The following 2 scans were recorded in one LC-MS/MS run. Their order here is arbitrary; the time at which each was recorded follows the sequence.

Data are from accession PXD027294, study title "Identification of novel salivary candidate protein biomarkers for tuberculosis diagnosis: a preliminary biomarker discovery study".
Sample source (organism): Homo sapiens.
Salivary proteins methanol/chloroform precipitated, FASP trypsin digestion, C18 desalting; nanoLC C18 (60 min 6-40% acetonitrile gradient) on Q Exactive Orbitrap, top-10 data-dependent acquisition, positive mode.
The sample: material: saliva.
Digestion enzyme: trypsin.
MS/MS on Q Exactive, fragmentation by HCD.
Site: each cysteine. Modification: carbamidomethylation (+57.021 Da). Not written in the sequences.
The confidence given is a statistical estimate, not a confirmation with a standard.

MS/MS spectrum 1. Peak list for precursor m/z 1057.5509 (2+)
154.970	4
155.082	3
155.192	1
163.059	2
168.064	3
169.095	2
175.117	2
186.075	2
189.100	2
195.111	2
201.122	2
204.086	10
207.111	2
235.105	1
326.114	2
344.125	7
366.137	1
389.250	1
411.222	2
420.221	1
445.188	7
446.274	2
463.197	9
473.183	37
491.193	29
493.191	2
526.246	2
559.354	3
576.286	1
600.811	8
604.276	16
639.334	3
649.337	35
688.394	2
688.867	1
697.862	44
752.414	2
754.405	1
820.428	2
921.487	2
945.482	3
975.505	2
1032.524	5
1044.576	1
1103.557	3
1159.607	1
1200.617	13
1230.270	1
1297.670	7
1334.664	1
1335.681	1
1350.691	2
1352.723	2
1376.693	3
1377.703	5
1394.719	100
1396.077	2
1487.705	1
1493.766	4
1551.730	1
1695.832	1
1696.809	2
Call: CISFLVPPPAGGTEEVATIR, very strong, 99%
Peaks accounted for:
- 169.095: int. PA
- 175.117: y1
- 195.111: int. PP
- 201.122: int. IS
- 207.111: int. SF-CO
- 235.105: int. SF
- 389.250: y3
- 420.221: int. PPPAG
- 559.354: y5
- 600.811: y12++
- 649.337: y13++
- 688.394: y6
- 697.862: y14++
- 975.505: y9
- 1032.524: y10
- 1103.557: y11
- 1200.617: y12
- 1376.693: y14-H2O
- 1377.703: y14-NH3
- 1394.719: y14
tR = 81.4 min

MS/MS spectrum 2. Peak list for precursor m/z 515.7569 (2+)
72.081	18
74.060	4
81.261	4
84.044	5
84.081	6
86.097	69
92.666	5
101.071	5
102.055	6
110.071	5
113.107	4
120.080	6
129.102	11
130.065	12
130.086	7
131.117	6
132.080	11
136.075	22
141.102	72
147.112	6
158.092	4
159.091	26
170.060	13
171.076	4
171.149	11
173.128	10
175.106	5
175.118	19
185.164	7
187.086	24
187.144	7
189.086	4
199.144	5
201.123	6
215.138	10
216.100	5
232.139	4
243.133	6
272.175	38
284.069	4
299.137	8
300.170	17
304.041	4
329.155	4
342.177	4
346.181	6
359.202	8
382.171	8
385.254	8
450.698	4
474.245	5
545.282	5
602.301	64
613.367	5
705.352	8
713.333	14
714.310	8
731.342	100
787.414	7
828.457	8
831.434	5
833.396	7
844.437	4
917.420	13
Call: LWEGAQNGR, very strong, 99%
Peaks accounted for:
- 84.044: E-H2O immonium
- 86.097: L/I immonium
- 101.071: Q immonium
- 102.055: E immonium
- 158.092: y1-NH3
- 159.091: W immonium
- 175.118: y1
- 232.139: y2
- 272.175: a2
- 300.170: b2
- 329.155: y3-NH3
- 346.181: y3
- 450.698: y8-NH3++
- 474.245: y4
- 545.282: y5
- 602.301: y6
- 713.333: y7-H2O
- 714.310: y7-NH3
- 731.342: y7
- 917.420: y8
tR = 23.6 min